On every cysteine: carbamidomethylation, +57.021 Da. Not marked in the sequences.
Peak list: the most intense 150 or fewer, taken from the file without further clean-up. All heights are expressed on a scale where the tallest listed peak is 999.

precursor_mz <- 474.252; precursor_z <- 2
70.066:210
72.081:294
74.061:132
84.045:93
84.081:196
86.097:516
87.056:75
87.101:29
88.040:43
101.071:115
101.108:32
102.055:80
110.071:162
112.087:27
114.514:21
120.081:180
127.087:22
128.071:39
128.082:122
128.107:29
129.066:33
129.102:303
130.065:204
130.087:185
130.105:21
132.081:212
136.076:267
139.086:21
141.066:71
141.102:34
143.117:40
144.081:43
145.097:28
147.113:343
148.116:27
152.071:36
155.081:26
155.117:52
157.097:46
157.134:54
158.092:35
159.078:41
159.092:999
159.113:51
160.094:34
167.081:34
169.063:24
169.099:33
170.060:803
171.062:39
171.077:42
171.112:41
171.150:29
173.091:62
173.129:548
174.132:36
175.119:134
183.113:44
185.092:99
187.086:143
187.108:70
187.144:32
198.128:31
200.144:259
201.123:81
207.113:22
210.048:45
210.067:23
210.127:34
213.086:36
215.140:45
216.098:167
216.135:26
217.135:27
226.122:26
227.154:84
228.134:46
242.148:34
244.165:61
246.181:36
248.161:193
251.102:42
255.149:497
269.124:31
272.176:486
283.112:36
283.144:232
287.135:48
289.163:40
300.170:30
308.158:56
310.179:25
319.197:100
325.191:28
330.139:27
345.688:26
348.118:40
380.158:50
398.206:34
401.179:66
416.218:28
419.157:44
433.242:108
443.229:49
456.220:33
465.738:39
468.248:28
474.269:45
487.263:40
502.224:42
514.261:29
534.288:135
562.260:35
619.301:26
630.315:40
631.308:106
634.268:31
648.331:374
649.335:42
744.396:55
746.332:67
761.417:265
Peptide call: WLNTNATK (confident, 99%)
Monoisotopic mass: 946.4872 Da; Species: Caenorhabditis elegans; Order taken from the database: none
Annotation: {"147.113": "y1", "248.161": "y2", "319.197": "y3", "433.242": "y4", "534.288": "y5", "648.331": "y6", "761.417": "y7", "300.170": "b2", "129.102": "y1-H2O", "130.087": "y1-NH3", "416.218": "y4-NH3", "630.315": "y6-H2O", "631.308": "y6-NH3", "744.396": "y7-NH3", "272.176": "a2", "465.738": "precursor-NH3++", "269.124": "int(TNA-H2O)", "287.135": "int(TNA)", "330.139": "int(NTN)", "401.179": "int(NTNA)", "74.061": "Imm-T", "84.081": "Imm-K-NH3", "86.097": "Imm-L/I", "87.056": "Imm-N", "101.108": "Imm-K", "159.092": "Imm-W", "87.101": "Imm-L/I iso1", "130.105": "y1-H2O iso1", "148.116": "y1 iso1", "160.094": "Imm-W iso1", "649.335": "y6 iso1"}

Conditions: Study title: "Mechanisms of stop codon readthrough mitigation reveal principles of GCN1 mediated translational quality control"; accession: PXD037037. Species listed for the study: Caenorhabditis elegans and Homo sapiens. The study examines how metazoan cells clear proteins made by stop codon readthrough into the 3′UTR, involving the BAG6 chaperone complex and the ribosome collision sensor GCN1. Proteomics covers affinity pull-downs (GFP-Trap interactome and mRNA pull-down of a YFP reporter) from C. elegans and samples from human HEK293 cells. The protease used was trypsin. The peptide ions were fragmented by HCD; the mass spectrometer was Q Exactive HF.